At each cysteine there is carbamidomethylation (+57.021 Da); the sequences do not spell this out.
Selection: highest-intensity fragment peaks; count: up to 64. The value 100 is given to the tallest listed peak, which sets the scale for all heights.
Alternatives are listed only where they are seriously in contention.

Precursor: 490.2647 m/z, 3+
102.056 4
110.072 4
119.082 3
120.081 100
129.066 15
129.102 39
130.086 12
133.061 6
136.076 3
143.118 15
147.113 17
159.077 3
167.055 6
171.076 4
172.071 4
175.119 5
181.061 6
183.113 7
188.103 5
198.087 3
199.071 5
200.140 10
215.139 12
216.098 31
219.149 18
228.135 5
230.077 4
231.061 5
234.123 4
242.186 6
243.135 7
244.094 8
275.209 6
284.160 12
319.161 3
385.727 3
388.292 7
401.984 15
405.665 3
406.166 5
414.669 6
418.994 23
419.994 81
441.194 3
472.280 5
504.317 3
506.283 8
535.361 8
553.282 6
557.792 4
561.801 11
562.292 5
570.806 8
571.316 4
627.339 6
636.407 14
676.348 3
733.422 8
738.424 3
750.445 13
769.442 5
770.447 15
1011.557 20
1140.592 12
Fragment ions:
147.113	y1
275.209	y2
388.292	y3
535.361	y4
636.407	y5
750.445	y6
1011.557	y8
506.283	y8^2
1140.592	y9
570.806	y9^2
627.339	y10^2
216.098	b2
129.102	y1-H2O
130.086	y1-NH3
733.422	y6-NH3
561.801	y9-H2O^2
562.292	y9-NH3^2
198.087	b2-H2O
199.071	b2-NH3
441.194	b4-NH3
188.103	a2
200.140	NI-CO internal
215.139	IE-CO internal
228.135	NI internal
242.186	LK internal
243.135	IE internal
244.094	EN internal
102.056	imm(E)
120.081	imm(F)
Suggested sequence: TNIENFNTFLKK (high, 99%)
Chemical formula: C67H105N17O20
Calculated mass: 1467.7722 Da
Mass error: +0.1 ppm
Share of listed intensity explained: 56%
Cleavages seen: 9 of 11
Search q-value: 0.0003
Precursor neutral mass: 1467.772 Da
Stretches of unproven order: T1-N2, N5-F6

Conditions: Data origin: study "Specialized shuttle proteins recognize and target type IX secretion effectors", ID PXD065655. The origin of the sample is Flavobacterium johnsoniae. Sample details: strain: CJ1827 (streptomycin-resistant derivative of ATCC 17061); material: cell lysate; medium: Casitone Yeast Extract (CYE); extract: anti-GFP co-immunoprecipitation after DSSO cross-linking. Enzymatic digestion was performed using trypsin. The experiment used Q Exactive Plus as its mass spectrometer. Processing: isotope clusters collapsed and converted to charge 1; other peaks left as measured.